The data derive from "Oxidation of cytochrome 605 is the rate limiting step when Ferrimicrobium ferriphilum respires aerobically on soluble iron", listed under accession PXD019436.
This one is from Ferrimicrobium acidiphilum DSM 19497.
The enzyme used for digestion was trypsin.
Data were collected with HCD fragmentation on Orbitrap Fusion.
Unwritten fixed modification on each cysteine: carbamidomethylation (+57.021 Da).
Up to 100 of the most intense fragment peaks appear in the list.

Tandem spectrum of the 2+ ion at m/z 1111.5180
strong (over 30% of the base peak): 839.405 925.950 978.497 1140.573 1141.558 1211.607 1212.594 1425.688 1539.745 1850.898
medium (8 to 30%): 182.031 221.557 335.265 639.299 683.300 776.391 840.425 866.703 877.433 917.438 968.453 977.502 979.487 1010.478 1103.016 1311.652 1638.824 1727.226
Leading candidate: ADANPDVNNVAYTTTSNQ(+0.98)LGR
Match confidence: 0.50
Runners-up: ADANPDVNNVAYTTTSN(+0.98)QLGR (prob. 0.45)
The site of the modification is ambiguous.
Precursor neutral mass: 2221.021 Da
Annotated peaks, taking the likeliest candidate: 683.300 = b7; 776.391 = y7; 877.433 = y8; 917.438 = y17-NH3^2; 925.950 = y17^2; 978.497 = y9; 1103.016 = p-NH3^2; 1141.558 = y10; 1212.594 = y11; 1311.652 = y12; 1425.688 = y13; 1539.745 = y14; 1638.824 = y15; 1850.898 = y17